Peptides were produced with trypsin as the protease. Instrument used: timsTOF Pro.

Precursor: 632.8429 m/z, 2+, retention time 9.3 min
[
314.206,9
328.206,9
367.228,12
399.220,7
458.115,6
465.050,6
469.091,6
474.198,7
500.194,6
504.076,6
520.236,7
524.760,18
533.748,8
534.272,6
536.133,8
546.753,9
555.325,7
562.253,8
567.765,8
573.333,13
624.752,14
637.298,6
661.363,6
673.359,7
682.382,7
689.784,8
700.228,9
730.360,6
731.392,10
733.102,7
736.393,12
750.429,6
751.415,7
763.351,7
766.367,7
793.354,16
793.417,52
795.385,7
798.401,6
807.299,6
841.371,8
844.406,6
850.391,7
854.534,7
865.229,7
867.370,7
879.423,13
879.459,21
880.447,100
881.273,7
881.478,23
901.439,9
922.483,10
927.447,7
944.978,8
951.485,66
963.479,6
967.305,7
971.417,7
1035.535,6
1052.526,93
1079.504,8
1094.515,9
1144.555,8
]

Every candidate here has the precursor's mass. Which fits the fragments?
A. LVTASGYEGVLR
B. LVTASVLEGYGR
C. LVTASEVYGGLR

Choice A (LVTASGYEGVLR). For the b and y ions, the match counts are 7 for A, 5 for B and 5 for C.

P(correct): 99%
Ions assigned:
880.447: y8
1052.526: y10
951.485: y9
793.417: y7
573.333: y5
736.393: y6
367.228: b4-H2O
314.206: b3
399.220: int EGVL
555.325: y5-H2O